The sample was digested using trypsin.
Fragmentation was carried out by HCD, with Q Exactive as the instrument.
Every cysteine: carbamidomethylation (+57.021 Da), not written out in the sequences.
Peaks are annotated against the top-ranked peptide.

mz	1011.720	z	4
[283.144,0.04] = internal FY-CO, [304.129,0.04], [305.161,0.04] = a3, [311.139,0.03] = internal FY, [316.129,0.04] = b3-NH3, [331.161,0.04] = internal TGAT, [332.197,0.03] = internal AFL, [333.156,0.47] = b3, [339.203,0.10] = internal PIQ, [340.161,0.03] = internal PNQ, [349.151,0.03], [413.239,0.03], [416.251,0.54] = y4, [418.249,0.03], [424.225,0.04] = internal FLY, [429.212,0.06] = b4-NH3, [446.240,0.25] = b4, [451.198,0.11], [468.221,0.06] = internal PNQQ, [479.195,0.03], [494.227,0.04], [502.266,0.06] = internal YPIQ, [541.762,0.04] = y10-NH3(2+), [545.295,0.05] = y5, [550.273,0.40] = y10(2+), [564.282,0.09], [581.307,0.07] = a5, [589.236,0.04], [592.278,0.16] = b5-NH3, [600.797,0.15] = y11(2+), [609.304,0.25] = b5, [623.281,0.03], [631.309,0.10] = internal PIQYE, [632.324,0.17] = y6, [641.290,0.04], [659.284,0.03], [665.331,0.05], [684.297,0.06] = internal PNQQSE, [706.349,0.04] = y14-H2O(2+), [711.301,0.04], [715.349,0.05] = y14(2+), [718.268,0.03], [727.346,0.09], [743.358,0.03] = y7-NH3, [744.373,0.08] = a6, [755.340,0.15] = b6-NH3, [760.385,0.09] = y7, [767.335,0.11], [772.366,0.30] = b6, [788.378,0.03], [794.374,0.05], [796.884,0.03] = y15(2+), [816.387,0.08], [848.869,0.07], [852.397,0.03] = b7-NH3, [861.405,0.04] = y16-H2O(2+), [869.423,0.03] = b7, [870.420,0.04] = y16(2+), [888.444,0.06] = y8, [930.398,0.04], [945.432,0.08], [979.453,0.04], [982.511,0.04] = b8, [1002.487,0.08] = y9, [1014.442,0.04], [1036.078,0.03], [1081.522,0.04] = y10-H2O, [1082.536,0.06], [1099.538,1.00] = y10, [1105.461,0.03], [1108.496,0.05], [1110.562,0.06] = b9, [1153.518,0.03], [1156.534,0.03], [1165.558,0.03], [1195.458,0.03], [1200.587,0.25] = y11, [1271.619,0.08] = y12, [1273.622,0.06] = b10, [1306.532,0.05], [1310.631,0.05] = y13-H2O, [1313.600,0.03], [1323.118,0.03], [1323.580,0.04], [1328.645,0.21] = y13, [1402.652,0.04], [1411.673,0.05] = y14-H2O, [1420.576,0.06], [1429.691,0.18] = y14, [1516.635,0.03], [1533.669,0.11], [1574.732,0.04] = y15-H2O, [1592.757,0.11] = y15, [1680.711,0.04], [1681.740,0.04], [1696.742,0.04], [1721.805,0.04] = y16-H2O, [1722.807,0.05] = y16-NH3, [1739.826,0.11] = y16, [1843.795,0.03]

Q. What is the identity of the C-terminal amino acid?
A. K (lysine).

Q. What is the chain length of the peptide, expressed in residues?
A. Length: 35 residues.

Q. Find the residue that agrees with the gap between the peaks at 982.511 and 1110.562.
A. gap=128.051; residue=glutamine (Q); residue mass=128.059

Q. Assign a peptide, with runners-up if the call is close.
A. NAFLYYPIQYEGQECSNNIFYTGATPNQQSEPATK
Confidence: 99%

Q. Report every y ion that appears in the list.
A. y4, y5, y6, y7, y8, y9, y10, y11, y12, y13, y14, y15 and y16.